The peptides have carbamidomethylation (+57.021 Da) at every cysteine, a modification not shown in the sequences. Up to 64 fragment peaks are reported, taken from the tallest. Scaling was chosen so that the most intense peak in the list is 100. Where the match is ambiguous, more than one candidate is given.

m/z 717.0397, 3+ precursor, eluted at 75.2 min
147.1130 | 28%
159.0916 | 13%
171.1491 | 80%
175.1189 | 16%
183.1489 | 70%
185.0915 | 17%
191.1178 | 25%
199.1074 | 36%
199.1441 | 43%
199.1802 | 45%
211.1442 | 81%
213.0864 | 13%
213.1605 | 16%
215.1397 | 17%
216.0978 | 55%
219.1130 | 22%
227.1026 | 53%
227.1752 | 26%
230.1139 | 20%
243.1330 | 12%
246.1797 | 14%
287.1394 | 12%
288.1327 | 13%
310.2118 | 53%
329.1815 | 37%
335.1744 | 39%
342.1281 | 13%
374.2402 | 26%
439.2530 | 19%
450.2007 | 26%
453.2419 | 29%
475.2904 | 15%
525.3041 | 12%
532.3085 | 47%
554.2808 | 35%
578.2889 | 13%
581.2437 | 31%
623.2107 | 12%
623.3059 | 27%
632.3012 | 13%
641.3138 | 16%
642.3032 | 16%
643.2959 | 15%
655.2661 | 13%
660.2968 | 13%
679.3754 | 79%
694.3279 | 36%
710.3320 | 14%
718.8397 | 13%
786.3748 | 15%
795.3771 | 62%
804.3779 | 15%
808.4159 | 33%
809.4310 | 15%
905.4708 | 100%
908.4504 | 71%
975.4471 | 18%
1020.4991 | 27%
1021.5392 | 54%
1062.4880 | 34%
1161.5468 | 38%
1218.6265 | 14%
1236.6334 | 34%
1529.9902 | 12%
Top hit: LLPIVEDSYVDPEFGTGAVK (secure, 99%)
Calculated monoisotopic mass: 2148.0991 Da; Mass error: -0.8 ppm; Share of listed intensity explained: 37%; Cleavages seen: 10 of 19; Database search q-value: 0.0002; Organism: Madurella mycetomatis; Measured neutral mass: 2148.097 Da; Order taken from the database: P3-V10, G17-A18
Peak assignments:
147.1130 | 28% [y1]
159.0916 | 13% [n/a]
171.1491 | 80% [n/a]
175.1189 | 16% [n/a]
183.1489 | 70% [n/a]
185.0915 | 17% [n/a]
191.1178 | 25% [n/a]
199.1074 | 36% [n/a]
199.1441 | 43% [n/a]
199.1802 | 45% [a2]
211.1442 | 81% [n/a]
213.0864 | 13% [n/a]
213.1605 | 16% [n/a]
215.1397 | 17% [n/a]
216.0978 | 55% [int GTG]
219.1130 | 22% [n/a]
227.1026 | 53% [n/a]
227.1752 | 26% [b2]
230.1139 | 20% [int TGA]
243.1330 | 12% [n/a]
246.1797 | 14% [y2]
287.1394 | 12% [n/a]
288.1327 | 13% [n/a]
310.2118 | 53% [int PIV]
329.1815 | 37% [int TGAV]
335.1744 | 39% [n/a]
342.1281 | 13% [int DPE]
374.2402 | 26% [y4]
439.2530 | 19% [int PIVE]
450.2007 | 26% [n/a]
453.2419 | 29% [y9(2+)]
475.2904 | 15% [y5]
525.3041 | 12% [n/a]
532.3085 | 47% [y6]
554.2808 | 35% [int PIVED]
578.2889 | 13% [n/a]
581.2437 | 31% [n/a]
623.2107 | 12% [n/a]
623.3059 | 27% [n/a]
632.3012 | 13% [n/a]
641.3138 | 16% [int PIVEDS]
642.3032 | 16% [n/a]
643.2959 | 15% [n/a]
655.2661 | 13% [n/a]
660.2968 | 13% [n/a]
679.3754 | 79% [y7]
694.3279 | 36% [n/a]
710.3320 | 14% [n/a]
718.8397 | 13% [n/a]
786.3748 | 15% [n/a]
795.3771 | 62% [n/a]
804.3779 | 15% [n/a]
808.4159 | 33% [y8]
809.4310 | 15% [n/a]
905.4708 | 100% [y9]
908.4504 | 71% [n/a]
975.4471 | 18% [n/a]
1020.4991 | 27% [y10]
1021.5392 | 54% [n/a]
1062.4880 | 34% [n/a]
1161.5468 | 38% [n/a]
1218.6265 | 14% [n/a]
1236.6334 | 34% [n/a]
1529.9902 | 12% [n/a]

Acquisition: Sample: Madurella mycetomatis. Conditions of this sample: strain: MM55; material: mycelia; treatment: iron limitation; time: 7 days; medium: iron-deplete yeast nitrogen base with glucose and glutamine, pH 6.5; extract: SDS lysate, FASP tryptic digest. Digestion protease: trypsin. The spectra come from Q Exactive, and fragmentation was by HCD.